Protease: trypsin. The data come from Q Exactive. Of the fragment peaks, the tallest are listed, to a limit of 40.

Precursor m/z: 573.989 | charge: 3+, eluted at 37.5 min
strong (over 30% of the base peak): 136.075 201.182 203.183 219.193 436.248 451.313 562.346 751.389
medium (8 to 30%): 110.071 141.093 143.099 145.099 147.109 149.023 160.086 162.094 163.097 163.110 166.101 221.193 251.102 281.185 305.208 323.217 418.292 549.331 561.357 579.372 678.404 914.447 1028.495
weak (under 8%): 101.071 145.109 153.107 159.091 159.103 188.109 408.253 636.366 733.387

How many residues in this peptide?
Number of residues: 9.

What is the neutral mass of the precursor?
Computed: 1718.945 Da. Method: (m/z − 1.00728) × 3.

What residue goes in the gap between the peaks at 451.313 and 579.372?
Observed difference: 128.059. Matching residue: glutamine (Q). Residue mass: 128.059.

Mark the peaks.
{"451.31": "y1", "579.37": "y2", "436.25": "b1", "549.33": "b2", "636.37": "b3", "751.39": "b4", "914.45": "b5", "1028.50": "b6", "561.36": "y2-H2O", "562.35": "y2-NH3", "733.39": "b4-H2O", "408.25": "a1", "101.07": "imm(Q)", "136.08": "imm(Y)", "305.21": "tag ion"}

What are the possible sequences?
(itraq8)-MLSDYNIQK(itraq8) - secure

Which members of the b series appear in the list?
b1, b2, b3, b4, b5 and b6.

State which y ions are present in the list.
y1 and y2.

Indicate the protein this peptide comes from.
Polyubiquitin-C (Ubc, A0A0V1EWE3), residues 199 to 207; the same sequence is also encoded elsewhere (other genes: 2).